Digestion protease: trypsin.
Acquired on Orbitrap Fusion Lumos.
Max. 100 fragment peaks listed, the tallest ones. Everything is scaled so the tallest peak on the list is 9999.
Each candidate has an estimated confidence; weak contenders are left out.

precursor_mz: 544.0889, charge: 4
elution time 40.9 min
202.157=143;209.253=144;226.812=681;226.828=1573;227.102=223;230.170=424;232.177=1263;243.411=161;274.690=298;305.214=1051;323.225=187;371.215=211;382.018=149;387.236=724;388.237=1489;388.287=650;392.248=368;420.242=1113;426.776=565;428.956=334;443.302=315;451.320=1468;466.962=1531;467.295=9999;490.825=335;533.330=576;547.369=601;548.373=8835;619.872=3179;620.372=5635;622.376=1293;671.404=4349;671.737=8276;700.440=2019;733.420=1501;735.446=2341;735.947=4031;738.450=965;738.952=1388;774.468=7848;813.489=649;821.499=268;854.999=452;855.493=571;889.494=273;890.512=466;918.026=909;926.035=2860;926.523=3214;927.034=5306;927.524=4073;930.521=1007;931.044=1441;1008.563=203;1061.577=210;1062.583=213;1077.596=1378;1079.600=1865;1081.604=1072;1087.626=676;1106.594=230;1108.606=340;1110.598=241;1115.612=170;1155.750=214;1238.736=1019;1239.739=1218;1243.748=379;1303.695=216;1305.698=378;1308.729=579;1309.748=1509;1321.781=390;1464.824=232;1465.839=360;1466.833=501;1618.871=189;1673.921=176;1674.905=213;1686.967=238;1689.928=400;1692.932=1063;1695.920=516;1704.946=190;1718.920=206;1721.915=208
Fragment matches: 451.320 [y1 +K[TMTpro]], 548.373 [y2 +P], 274.690 [y2++], 774.468 [y4 +PE], 889.494 [y5 +D], 420.242 [b1 +[TMTpro]-D], 426.776 [b2++ +K[TMTpro]], 428.956 [b3+++ +K[TMTpro]], 700.440 [b4++ +D], 467.295 [b4+++], 813.489 [b6++ +PE], 392.248 [a1], 305.214 [intact tag]
Best candidate: [TMTpro]-DK[TMTpro]K[TMTpro]DPEPK[TMTpro]
Match probability: 99%
Precursor error: +0.2 ppm
Matched intensity: 30%
Bonds covered: 6 of 7
Observed mass: 2172.326 Da
Order not fixed by the main ion series: P5-E6